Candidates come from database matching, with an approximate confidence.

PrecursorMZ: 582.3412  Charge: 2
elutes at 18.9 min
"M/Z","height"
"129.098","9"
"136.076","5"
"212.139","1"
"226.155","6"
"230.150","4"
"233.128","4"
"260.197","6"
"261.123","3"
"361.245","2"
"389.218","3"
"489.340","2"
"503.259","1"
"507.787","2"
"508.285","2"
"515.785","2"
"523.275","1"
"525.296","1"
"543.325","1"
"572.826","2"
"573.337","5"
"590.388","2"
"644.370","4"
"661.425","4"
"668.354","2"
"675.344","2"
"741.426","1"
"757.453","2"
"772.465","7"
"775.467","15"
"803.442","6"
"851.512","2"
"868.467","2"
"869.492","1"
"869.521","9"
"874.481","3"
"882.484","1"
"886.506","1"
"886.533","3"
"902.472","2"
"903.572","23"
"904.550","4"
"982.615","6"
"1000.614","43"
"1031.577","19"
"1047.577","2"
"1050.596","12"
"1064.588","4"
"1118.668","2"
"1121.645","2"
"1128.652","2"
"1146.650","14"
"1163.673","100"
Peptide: YPKNATKTKL
Reliability: 99%
Competing matches: none
Mods: none
Precursor mass error: -2.7 ppm
Bonds covered: 8 of 9
Taxon: Homo sapiens
Neutral mass: 1162.668 Da
What each peak is:
| m/z | ion |
|---|---|
| 136.076 | immonium Y |
| 233.128 | a2 |
| 260.197 | y2 |
| 261.123 | b2 |
| 361.245 | y3 |
| 389.218 | b3 |
| 489.340 | y4 |
| 503.259 | b4 |
| 507.787 | b9-H2O 2+ |
| 508.285 | b9-NH3 2+ |
| 573.337 | precursor-H2O 2+ |
| 590.388 | y5 |
| 661.425 | y6 |
| 675.344 | b6 |
| 757.453 | y7-H2O |
| 775.467 | y7 |
| 803.442 | b7 |
| 886.533 | y8-NH3 |
| 1000.614 | y9 |
| 1163.673 | precursor |

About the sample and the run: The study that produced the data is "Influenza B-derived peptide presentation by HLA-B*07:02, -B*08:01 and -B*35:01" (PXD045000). The sample analysed here came from Homo sapiens. Recorded for this sample: strain: C1R.B*07:02; material: B-lymphoblastoid cells; genotype: transfected with HLA-B*07:02; treatment: uninfected; extract: HLA class I peptides immunopurified with W6/32 antibody; fraction: pool 7. Protease treatment was omitted before the peptides were measured. Analysis was carried out on Q Exactive.